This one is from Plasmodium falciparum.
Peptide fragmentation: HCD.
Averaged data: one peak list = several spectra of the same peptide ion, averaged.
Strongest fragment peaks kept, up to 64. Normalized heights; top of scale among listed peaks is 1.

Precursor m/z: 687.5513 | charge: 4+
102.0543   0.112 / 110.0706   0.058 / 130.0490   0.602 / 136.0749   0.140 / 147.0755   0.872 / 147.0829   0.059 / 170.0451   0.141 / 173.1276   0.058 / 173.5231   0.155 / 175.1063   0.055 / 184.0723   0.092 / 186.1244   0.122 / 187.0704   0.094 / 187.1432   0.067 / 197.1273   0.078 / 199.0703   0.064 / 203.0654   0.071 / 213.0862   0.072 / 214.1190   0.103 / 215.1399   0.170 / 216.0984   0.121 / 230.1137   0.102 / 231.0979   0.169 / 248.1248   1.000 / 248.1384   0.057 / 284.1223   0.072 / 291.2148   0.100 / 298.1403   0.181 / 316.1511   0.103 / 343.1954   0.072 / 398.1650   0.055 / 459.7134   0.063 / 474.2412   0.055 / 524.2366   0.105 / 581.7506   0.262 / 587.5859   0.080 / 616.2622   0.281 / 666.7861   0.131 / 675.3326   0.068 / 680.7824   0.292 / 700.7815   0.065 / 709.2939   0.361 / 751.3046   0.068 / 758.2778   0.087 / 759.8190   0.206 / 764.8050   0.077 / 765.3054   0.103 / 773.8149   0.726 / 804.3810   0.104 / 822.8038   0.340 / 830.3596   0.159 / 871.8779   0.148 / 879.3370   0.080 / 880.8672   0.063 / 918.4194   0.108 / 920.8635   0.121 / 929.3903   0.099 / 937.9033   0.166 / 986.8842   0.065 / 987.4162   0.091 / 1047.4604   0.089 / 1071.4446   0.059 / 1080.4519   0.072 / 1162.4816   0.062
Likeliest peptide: [+144.1021]-MRNEENEDS[+79.9663]EGELTNVDSIITQ (0.99)
Molecular formula: C104[13C]3H176N30[15N]O49PS
Theoretical neutral mass: 2746.1762 Da
Intensity explained: 77%
Cleavages seen: 11 of 21
Taxon: Plasmodium falciparum
Labelled peaks: 147.0755 -> y1 | 248.1248 -> y2 | 675.3326 -> b4 | 804.3810 -> b5 | 918.4194 -> b6 | 459.7134 -> b6++ | 1047.4604 -> b7 | 524.2366 -> b7++ | 1162.4816 -> b8 | 581.7506 -> b8++ | 758.2778 -> b11++ | 822.8038 -> b12++ | 879.3370 -> b13++ | 986.8842 -> b15++ | 130.0490 -> y1-NH3 | 230.1137 -> y2-H2O | 231.0979 -> y2-NH3 | 343.1954 -> y3-H2O | 616.2622 -> b9-H3PO4++ | 680.7824 -> b10-H3PO4++ | 709.2939 -> b11-H3PO4++ | 773.8149 -> b12-H3PO4++ | 830.3596 -> b13-H3PO4++ | 880.8672 -> b14-H3PO4++ | 920.8635 -> b14-H2O++ | 937.9033 -> b15-H3PO4++ | 987.4162 -> b16-H3PO4++ | 186.1244 -> internal-NV-CO | 187.0704 -> internal-EG | 187.1432 -> internal-LT-CO | 197.1273 -> internal-LT-H2O | 203.0654 -> internal-DS | 214.1190 -> internal-NV | 215.1399 -> internal-LT | 216.0984 -> internal-TN | 298.1403 -> internal-DSI-H2O | 316.1511 -> internal-DSI | 102.0543 -> Imm-E